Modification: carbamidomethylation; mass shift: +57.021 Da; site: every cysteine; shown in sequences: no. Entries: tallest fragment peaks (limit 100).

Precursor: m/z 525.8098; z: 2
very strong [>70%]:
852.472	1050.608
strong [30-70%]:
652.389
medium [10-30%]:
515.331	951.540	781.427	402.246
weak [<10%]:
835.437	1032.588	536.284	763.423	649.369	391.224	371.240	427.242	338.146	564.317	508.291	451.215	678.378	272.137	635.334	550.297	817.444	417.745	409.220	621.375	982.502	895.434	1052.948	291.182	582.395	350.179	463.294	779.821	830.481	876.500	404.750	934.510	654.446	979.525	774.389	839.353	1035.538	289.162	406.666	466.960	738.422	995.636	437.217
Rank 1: VVAEHLINR
Posterior probability: 99%
Modifications: none
Monoisotopic mass: 1049.5982 Da
Share of listed intensity explained: 87%
Bond coverage: 8 of 8
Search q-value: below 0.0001
Fragment annotation: 272.137: y2-NH3, 289.162: y2, 338.146: int(AEH), 391.224: y6^2+, 402.246: y3, 437.217: int(VAEH), 508.291: a5, 515.331: y4, 536.284: b5, 621.375: a6, 649.369: b6, 652.389: y5, 763.423: y6-H2O, 781.427: y6, 835.437: y7-NH3, 852.472: y7, 876.500: b8, 934.510: y8-NH3, 951.540: y8, 1050.608: precursor

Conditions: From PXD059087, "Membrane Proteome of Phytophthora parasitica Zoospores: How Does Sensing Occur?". This sample is of Phytophthora nicotianae origin. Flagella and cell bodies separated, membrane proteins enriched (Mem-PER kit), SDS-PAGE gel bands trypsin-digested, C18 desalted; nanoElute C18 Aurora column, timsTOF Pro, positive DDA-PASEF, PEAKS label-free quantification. The sample: material: zoospore flagella membrane fraction; time: zoospore stage; medium: V8 liquid medium, then 2% water agar for 7 days, zoospores released in water; extract: membrane-enriched (Mem-PER), SDS-PAGE gel band in-gel tryptic digest. Proteins were subjected to digestion with trypsin. The instrument was timsTOF Pro.